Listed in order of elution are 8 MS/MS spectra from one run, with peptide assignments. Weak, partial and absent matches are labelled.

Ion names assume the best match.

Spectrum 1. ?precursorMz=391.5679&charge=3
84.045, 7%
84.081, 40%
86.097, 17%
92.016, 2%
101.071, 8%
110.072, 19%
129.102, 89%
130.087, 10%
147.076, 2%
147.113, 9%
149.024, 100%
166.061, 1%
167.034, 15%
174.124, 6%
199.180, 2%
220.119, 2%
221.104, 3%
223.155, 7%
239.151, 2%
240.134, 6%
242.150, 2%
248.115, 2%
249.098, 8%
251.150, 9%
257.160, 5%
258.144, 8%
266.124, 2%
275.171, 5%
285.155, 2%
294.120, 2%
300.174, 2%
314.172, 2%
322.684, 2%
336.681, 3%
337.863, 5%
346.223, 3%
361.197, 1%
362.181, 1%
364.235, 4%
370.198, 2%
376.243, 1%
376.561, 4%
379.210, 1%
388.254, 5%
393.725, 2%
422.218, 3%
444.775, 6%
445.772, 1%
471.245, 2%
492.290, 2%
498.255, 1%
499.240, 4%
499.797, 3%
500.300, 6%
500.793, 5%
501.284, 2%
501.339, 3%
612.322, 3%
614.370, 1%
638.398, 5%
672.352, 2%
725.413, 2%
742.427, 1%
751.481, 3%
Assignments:
y1	147.113
y2	275.171
y3	388.254
y4	501.339
y5	638.398
y6	751.481
y6++	376.243
y7++	444.775
b2	285.155
b3	422.218
b5	672.352
b5++	336.681
y1-NH3	130.087
y2-NH3	258.144
a1	129.102
a2	257.160
internal HI-CO	223.155
internal LQ	242.150
internal HI	251.150
internal QH	266.124
internal IHL	364.235
internal QHI	379.210
internal HLLQ	492.290
Q-NH3 immonium	84.045
K-NH3 immonium	84.081
L/I immonium	86.097
Q immonium	101.071
H immonium	110.072
ID: (+57.02)-VQHIHLLQK
Confidence in the match: 0.65
Also possible: something unlisted (0.35)

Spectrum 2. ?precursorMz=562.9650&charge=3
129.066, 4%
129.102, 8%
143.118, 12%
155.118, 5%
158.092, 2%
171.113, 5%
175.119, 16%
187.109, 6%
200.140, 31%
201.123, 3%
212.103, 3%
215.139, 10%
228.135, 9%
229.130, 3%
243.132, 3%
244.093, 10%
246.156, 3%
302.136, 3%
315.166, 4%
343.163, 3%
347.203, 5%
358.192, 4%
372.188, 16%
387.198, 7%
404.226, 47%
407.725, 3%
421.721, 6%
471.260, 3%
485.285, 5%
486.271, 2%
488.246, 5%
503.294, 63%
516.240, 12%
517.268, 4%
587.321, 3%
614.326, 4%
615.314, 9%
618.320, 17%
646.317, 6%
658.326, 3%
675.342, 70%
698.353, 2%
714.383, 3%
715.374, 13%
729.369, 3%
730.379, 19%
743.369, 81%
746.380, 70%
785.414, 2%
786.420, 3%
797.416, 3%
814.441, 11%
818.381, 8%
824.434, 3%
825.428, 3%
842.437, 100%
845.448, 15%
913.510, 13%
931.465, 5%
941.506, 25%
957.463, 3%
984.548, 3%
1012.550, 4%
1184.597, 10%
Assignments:
y1	175.119
y2	246.156
y3	347.203
y4	404.226
y5	503.294
y6	618.320
y7	675.342
y8	746.380
y9	845.448
y14++	730.379
b2	228.135
b4	485.285
b5	614.326
b6	743.369
b6++	372.188
b7	842.437
b7++	421.721
b8	941.506
b8++	471.260
b9	1012.550
b11	1184.597
y1-NH3	158.092
y2-NH3	229.130
y4-NH3	387.198
y5-NH3	486.271
b7-H2O	824.434
a2	200.140
a6	715.374
a7	814.441
a8	913.510
a9	984.548
internal AG	129.066
internal VA-CO	143.118
internal VA	171.113
internal IT	215.139
internal AGD	244.093
internal VAGD	343.163
internal TREE	516.240
ID: (+57.02)-GITREEVVAGDVGTAR
Confidence in the match: 0.70
Also possible: something unlisted (0.30)

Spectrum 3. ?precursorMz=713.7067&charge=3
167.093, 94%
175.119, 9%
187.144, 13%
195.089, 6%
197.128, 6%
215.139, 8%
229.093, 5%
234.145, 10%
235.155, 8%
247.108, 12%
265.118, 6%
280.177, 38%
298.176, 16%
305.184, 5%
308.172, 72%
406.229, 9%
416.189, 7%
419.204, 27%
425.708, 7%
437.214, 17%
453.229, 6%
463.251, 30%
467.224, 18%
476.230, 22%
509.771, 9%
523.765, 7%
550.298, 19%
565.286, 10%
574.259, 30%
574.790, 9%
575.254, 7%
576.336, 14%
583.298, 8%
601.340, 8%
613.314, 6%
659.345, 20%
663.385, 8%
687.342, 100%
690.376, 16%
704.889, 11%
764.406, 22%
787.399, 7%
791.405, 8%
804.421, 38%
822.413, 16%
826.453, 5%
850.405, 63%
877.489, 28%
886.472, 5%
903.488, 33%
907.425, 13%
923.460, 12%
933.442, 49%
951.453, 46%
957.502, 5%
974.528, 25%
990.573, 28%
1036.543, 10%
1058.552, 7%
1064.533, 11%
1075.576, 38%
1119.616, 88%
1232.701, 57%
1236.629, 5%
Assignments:
y2	234.145
y3	305.184
y4	406.229
y5	463.251
y6	576.336
y7	690.376
y8	804.421
y9	903.488
y10	974.528
y11	1075.576
b3	416.189
b5	574.259
b6	687.342
b7	850.405
b7++	425.708
b8	951.453
b8++	476.230
b9	1064.533
b10++	583.298
b11	1236.629
y8-NH3	787.399
y10-NH3	957.502
y11-NH3	1058.552
b8-H2O	933.442
b8-H2O++	467.224
b9-H2O++	523.765
b12-H2O++	659.345
a7	822.413
a8	923.460
a9	1036.543
internal TI-CO	187.144
internal TI-H2O	197.128
internal TI	215.139
internal NN	229.093
internal YT-H2O	247.108
internal YT	265.118
ID: (+57.02)-RSDTGLYTITAVNNLGTASK
Confidence in the match: 0.60
Also possible: something unlisted (0.40)

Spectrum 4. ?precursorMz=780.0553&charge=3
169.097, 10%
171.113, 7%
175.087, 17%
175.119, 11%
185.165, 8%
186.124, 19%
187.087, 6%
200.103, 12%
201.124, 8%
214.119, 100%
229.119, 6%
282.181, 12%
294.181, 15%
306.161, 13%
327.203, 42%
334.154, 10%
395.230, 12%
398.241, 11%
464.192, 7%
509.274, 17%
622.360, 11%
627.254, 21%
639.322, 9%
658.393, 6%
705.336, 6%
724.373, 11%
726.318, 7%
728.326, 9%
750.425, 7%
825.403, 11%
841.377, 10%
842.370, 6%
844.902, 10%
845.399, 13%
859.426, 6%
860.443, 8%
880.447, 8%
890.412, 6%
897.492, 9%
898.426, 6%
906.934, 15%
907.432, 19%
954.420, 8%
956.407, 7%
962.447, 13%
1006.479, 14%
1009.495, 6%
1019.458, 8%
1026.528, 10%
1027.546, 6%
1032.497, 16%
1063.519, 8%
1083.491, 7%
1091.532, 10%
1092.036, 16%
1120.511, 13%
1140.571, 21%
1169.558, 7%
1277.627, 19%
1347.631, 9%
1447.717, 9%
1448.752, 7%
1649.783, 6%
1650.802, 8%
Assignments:
y2	294.181
y3	395.230
y4	509.274
y5	622.360
y6	750.425
y7	897.492
y8	1026.528
y9	1140.571
y10	1277.627
y10++	639.322
y12	1447.717
y12++	724.373
y14	1649.783
y14++	825.403
y15++	906.934
y17++	1006.479
y19++	1091.532
b2	214.119
b3	327.203
b4	398.241
y7-NH3	880.447
y8-NH3	1009.495
y15-NH3++	898.426
y16-NH3++	962.447
a2	186.124
internal GL	171.113
internal AQ	200.103
y15++ isotope	907.432
y19++ isotope	1092.036
ID: (+57.02)-VGLAQYSDGLHNEFQLNTFK
Confidence in the match: 0.90
Monoisotopic mass: 2337.1390 Da | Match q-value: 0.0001

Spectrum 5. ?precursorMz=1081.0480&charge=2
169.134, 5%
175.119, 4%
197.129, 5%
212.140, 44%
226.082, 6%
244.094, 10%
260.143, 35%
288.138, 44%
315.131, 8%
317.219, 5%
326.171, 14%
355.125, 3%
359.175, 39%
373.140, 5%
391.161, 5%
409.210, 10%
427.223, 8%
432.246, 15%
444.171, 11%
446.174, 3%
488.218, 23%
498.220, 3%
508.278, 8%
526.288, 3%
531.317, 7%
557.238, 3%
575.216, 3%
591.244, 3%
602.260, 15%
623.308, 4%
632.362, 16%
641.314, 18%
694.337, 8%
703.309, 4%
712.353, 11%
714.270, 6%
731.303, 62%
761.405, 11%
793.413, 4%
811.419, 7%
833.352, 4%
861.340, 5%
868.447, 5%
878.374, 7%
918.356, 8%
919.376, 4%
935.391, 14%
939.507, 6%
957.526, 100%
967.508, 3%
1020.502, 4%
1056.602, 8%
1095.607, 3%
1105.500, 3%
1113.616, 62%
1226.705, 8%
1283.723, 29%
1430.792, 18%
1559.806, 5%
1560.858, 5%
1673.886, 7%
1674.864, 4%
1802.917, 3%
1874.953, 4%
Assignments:
y3	317.219
y4	432.246
y5	531.317
y6	632.362
y7	761.405
y9	957.526
y10	1056.602
y11	1113.616
y12	1226.705
y13	1283.723
y14	1430.792
y16	1673.886
y17	1802.917
b2	288.138
b3	359.175
b4	488.218
b5	602.260
b6	731.303
b7	878.374
b8	935.391
b10	1105.500
y9-H2O	939.507
y11-H2O	1095.607
b6-NH3	714.270
b7-NH3	861.340
a2	260.143
a6	703.309
internal VP-CO	169.134
internal VP	197.129
internal EN-H2O	226.082
internal EN	244.094
internal AEN	315.131
internal PVE	326.171
internal NEF	391.161
internal PVET	427.223
internal AENE	444.171
internal MAEN	446.174
internal PVETV	526.288
internal PVETVD	641.314
ID: (+57.02)-VMAENEFGIGVPVETVDAVK
Confidence in the match: 0.75
Also possible: something unlisted (0.25)

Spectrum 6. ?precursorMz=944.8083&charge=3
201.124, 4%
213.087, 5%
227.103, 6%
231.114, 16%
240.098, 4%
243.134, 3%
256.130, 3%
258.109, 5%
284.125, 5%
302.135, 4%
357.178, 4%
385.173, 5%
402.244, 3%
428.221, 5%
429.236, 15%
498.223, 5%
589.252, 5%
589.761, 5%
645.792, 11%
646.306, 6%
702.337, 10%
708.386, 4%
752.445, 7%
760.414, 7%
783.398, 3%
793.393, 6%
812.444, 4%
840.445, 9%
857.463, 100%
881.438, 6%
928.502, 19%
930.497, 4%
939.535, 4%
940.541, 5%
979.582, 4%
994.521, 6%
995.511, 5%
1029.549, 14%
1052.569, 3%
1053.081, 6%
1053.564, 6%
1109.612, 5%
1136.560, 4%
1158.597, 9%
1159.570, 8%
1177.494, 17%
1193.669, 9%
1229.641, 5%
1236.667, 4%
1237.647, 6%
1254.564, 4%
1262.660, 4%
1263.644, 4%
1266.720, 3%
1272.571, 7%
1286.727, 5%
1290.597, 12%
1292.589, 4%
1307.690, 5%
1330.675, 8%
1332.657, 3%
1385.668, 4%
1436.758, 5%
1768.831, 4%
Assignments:
y3	402.244
y6	760.414
y7	857.463
y7++	429.236
y8	928.502
y9	1029.549
y10	1158.597
y11	1229.641
y12	1330.675
b13	1177.494
b14	1290.597
y7-NH3	840.445
b14-H2O	1272.571
b15-H2O	1385.668
internal VT	201.124
internal EL	243.134
internal TAE-H2O	284.125
internal TAE	302.135
ID: ATN(+0.98)GSGQATSTAELLVTAETAPPNFVQR
Confidence in the match: 0.65
Also possible: ATNGSGQ(+0.98)ATSTAELLVTAETAPPNFVQR (0.05); something unlisted (0.30)
Too few site-determining ions to place the modification firmly.

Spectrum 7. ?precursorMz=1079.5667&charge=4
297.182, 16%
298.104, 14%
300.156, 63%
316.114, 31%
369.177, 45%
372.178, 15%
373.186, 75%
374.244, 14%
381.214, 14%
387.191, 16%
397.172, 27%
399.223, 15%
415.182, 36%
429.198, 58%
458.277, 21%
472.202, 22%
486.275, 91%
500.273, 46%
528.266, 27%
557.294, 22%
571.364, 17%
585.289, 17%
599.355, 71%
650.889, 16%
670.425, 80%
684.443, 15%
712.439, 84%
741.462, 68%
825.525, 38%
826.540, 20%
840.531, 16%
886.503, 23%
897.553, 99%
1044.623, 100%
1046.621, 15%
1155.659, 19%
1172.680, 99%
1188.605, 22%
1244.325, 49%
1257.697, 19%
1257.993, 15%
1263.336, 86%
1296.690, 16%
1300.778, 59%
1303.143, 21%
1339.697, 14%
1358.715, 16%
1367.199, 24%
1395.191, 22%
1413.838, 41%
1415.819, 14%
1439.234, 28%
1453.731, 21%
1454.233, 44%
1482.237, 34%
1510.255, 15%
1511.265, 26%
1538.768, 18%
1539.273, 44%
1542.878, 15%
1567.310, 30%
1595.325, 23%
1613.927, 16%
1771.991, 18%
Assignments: none made
ID: no confident match

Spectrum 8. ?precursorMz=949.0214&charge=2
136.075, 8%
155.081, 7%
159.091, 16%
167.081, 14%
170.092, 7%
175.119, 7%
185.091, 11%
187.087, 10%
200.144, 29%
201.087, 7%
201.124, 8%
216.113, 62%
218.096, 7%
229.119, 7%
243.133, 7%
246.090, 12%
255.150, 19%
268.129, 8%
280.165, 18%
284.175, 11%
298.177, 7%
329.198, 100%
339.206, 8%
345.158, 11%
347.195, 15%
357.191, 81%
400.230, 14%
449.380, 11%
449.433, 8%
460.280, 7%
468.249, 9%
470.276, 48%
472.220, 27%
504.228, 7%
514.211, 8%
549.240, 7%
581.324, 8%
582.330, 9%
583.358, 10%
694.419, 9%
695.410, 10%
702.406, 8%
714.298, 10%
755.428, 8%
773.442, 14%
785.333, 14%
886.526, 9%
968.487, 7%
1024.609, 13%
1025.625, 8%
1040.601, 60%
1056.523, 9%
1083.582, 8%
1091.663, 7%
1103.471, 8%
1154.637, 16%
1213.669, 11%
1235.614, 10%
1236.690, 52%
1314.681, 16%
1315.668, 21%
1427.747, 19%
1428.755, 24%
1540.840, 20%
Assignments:
y3	347.195
y4	460.280
y6	702.406
y7	773.442
y8	886.526
y10	1040.601
y11	1154.637
y12	1314.681
y13	1427.747
y14	1540.840
b2	357.191
b3	470.276
b4	583.358
y7-H2O	755.428
a1	216.113
a2	329.198
internal PG	155.081
internal AE	201.087
internal EL	243.133
internal PGLAE	468.249
W immonium	159.091
y13 isotope	1428.755
ID: (+57.02)-WLLLC(+57.02)NPGLAELIAEK
Confidence in the match: 0.70
Also possible: something unlisted (0.30)

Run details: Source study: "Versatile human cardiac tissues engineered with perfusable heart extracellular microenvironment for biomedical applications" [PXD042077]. Source organism: Sus scrofa domesticus. The enzyme used for digestion was trypsin. MS/MS on Q Exactive HF, fragmentation by HCD.